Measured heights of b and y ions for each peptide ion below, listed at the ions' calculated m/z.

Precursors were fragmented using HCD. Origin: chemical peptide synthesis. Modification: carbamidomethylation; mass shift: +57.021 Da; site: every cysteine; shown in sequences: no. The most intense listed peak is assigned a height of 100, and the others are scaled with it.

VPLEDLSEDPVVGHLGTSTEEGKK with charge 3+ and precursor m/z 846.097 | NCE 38
• [147.113,26] <y1>
• [197.128,100] <b2>
• [275.208,11] <y2>
• [310.213,14] <b3>
• [332.229,41] <y3>
• [439.255,19] <b4>
• [461.272,28] <y4>
• [554.282,18] <b5>
• [590.314,12] <y5>
• [593.807,13] <y11++>
• [622.318,10] <y12++>
• [667.366,8] <b6>
• [671.852,11] <y13++>
• [691.362,10] <y6>
• [769.912,34] <y15++>
• [778.394,19] <y7>
• [827.426,5] <y16++>
• [879.442,10] <y8>
• [883.441,9] <b8>
• [923.465,4] <b18++>
• [935.463,7] <y18++>
• [936.463,91] <y9>
• [992.005,6] <y19++>
• [998.468,31] <b9>
• [1049.547,48] <y10>
• [1095.520,5] <b10>
• [1170.582,5] <y22++>
• [1186.606,19] <y11>
• [1243.628,43] <y12>
• [1342.696,24] <y13>
• [1441.765,4] <y14>
• [1538.817,22] <y15>

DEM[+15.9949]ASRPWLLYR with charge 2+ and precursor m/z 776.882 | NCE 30
• [175.119,43] <y1>
• [245.077,3] <b2>
• [338.182,6] <y2>
• [392.112,12] <b3>
• [451.266,5] <y3>
• [502.295,4] <y7++>
• [654.848,25] <y10++>
• [706.282,10] <b6>
• [719.369,100] <y11++>
• [847.482,50] <y6>
• [1102.499,5] <b9>
• [1215.583,6] <b10>
• [1378.646,13] <b11>

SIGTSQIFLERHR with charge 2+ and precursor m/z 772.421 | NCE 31
• [175.119,100] <y1>
• [201.123,12] <b2>
• [258.145,7] <b3>
• [312.178,29] <y2>
• [359.193,6] <b4>
• [429.241,4] <y6++>
• [468.279,27] <y3>
• [593.328,7] <y9++>
• [597.322,6] <y4>
• [643.852,8] <y10++>
• [672.363,14] <y11++>
• [687.367,7] <b7>
• [710.406,6] <y5>
• [857.474,9] <y6>
• [970.558,5] <y7>
• [1232.663,13] <b11>
• [1343.718,6] <y11>
• [1369.722,34] <b12>

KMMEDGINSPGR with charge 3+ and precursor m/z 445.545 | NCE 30
• [165.100,10] <y3++>
• [175.119,27] <y1>
• [208.616,2] <y4++>
• [232.140,10] <y2>
• [260.143,2] <b2>
• [265.638,2] <y5++>
• [318.130,2] <b5++>
• [329.193,55] <y3>
• [391.183,8] <b3>
• [416.225,36] <y4>
• [520.226,10] <b4>
• [530.268,100] <y5>
• [635.253,7] <b5>
• [692.274,56] <b6>
• [805.358,12] <b7>

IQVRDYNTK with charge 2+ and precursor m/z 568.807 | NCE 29
• [147.113,60] <y1>
• [242.150,42] <b2>
• [248.160,56] <y2>
• [249.163,3] <b4++>
• [341.218,3] <b3>
• [362.203,13] <y3>
• [445.230,13] <b7++>
• [448.235,3] <y7++>
• [495.754,10] <b8++>
• [497.319,7] <b4>
• [512.265,39] <y8++>
• [525.267,46] <y4>
• [612.346,70] <b5>
• [640.294,3] <y5>
• [775.410,22] <b6>
• [796.395,11] <y6>
• [889.453,100] <b7>
• [895.463,48] <y7>
• [990.500,57] <b8>
• [1023.522,18] <y8>

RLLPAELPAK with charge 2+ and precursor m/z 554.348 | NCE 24
• [147.113,17] <y1>
• [218.150,3] <y2>
• [315.203,80] <y3>
• [383.277,4] <b3>
• [397.250,3] <b7++>
• [428.287,42] <y4>
• [445.777,5] <b8++>
• [551.366,2] <b5>
• [680.409,58] <b6>
• [725.419,5] <y7>
• [793.493,100] <b7>
• [951.587,4] <y9>
• [961.583,24] <b9>

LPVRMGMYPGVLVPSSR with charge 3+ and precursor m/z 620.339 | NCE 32
• [175.119,4] <y1>
• [211.144,4] <b2>
• [223.622,13] <y4++>
• [262.151,1] <y2>
• [273.156,1] <y5++>
• [349.183,4] <y3>
• [393.212,1] <b7++>
• [446.236,100] <y4>
• [456.269,17] <y9++>
• [466.314,6] <b4>
• [474.743,3] <b8++>
• [537.801,3] <y10++>
• [545.304,41] <y5>
• [551.780,14] <b10++>
• [601.315,16] <b11++>
• [657.857,2] <b12++>
• [658.388,62] <y6>
• [757.457,11] <y7>
• [785.416,21] <b7>
• [814.478,22] <y8>
• [824.937,5] <y15++>
• [873.463,10] <y16++>
• [911.531,24] <y9>
• [948.479,48] <b8>
• [1102.554,21] <b10>
• [1201.622,15] <b11>
• [1314.706,5] <b12>

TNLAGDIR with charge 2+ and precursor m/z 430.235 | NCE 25
• [175.119,14] <y1>
• [216.098,100] <b2>
• [288.203,72] <y2>
• [322.690,4] <y6++>
• [329.182,25] <b3>
• [460.251,71] <y4>
• [531.289,79] <y5>
• [644.373,72] <y6>
• [758.416,7] <y7>

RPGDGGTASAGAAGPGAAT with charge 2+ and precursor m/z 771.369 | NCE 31
• [120.066,3] <y1>
• [191.103,5] <y2>
• [254.161,5] <b2>
• [262.140,1] <y3>
• [311.183,1] <b3>
• [319.161,1] <y4>
• [416.214,67] <y5>
• [426.210,18] <b4>
• [435.707,1] <b10++>
• [464.218,18] <b11++>
• [473.235,49] <y6>
• [483.231,2] <b5>
• [499.736,30] <b12++>
• [535.255,29] <b13++>
• [540.253,2] <b6>
• [544.273,12] <y7>
• [563.765,41] <b14++>
• [612.292,16] <b15++>
• [615.310,2] <y8>
• [640.803,60] <b16++>
• [641.300,36] <b7>
• [672.331,3] <y9>
• [676.321,30] <b17++>
• [711.840,12] <b18++>
• [712.337,18] <b8>
• [743.368,2] <y10>
• [799.369,9] <b9>
• [830.400,1] <y11>
• [870.406,17] <b10>
• [927.428,13] <b11>
• [998.465,46] <b12>
• [1069.502,91] <b13>
• [1126.524,100] <b14>
• [1280.598,6] <b16>
• [1351.635,6] <b17>